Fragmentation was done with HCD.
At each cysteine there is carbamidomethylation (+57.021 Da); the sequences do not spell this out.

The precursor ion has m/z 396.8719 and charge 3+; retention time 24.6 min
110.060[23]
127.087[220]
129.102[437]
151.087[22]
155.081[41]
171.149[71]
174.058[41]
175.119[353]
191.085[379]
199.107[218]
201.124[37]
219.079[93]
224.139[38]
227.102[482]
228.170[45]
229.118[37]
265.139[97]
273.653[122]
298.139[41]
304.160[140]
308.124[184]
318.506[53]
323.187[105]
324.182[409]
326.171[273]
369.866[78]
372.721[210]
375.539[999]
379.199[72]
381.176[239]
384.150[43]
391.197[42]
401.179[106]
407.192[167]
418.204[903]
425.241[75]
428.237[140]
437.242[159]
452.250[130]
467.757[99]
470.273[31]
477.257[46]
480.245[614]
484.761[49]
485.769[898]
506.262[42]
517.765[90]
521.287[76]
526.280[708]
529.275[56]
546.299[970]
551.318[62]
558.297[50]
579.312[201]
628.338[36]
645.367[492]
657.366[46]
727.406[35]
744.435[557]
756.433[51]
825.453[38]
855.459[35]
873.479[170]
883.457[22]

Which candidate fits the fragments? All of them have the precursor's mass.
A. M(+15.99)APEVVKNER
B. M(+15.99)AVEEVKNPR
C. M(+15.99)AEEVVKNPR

Answer: A, M(+15.99)APEVVKNER. Number of matched b and y ions: 14 for A, 4 for B and 4 for C.

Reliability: 99%
Labelled peaks: 155.08: b2-CH4SO, 175.12: y1, 191.09: a2, 199.11: int PE-CO, 201.12: int EV-CO, 219.08: b2, 227.10: int PE, 228.17: int VK, 229.12: int EV, 265.14: y4-NH3 2+, 273.65: y4 2+, 298.14: int APE, 304.16: y2, 323.19: y5 2+, 324.18: y8 3+, 326.17: int PEV, 372.72: y6 2+, 375.54: p-CH4SO 3+, 381.18: b4-CH4SO, 391.20: p-NH3 3+, 401.18: y3-NH3, 418.20: y3, 425.24: int PEVV, 428.24: y7-H2O 2+, 437.24: y7 2+, 477.26: y8-NH3 2+, 480.25: b5-CH4SO, 485.77: y8 2+, 521.29: y9 2+, 529.28: y4-NH3, 546.30: y4, 579.31: b6-CH4SO, 628.34: y5-NH3, 645.37: y5, 727.41: y6-NH3, 744.44: y6, 855.46: y7-H2O, 873.48: y7